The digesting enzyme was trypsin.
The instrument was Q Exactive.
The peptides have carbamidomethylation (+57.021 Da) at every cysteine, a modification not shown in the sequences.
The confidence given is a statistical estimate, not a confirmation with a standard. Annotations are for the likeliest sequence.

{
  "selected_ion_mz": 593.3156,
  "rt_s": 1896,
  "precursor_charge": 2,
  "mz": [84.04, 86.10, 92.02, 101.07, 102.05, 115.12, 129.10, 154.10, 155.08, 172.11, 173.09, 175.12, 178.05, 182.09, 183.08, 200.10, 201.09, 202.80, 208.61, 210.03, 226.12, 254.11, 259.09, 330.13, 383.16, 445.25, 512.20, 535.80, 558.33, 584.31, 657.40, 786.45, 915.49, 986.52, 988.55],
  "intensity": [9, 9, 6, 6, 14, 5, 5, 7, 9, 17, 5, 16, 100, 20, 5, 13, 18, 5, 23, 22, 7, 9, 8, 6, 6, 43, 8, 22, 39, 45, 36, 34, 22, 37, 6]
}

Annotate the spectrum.
y(1) 175.12; y(4) 445.25; y(5) 558.33; y(6) 657.40; y(7) 786.45; y(8) 915.49; y(9) 986.52; b(2) 200.10; b(2)-H2O 182.09; b(2)-NH3 183.08; b(3)-NH3 254.11; b(4)-NH3 383.16; b(5)-NH3 512.20; a(1) 101.07; a(2) 172.11; parent-H2O²⁺ 584.31; int(AE-CO) 173.09; int(AE) 201.09; int(EE) 259.09; int(AEE) 330.13; immonium E-H2O 84.04; immonium L/I 86.10; immonium E 102.05

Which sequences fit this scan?
QAAEEVIAQAR
Estimated probability: 0.99
Next best: nothing close

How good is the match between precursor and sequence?
Theoretical m/z = 593.3148, thus error = +1.4 ppm.

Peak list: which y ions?
y1, y4, y5, y6, y7, y8 and y9.

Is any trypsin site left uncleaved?
No missed sites.

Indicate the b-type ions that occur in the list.
b2.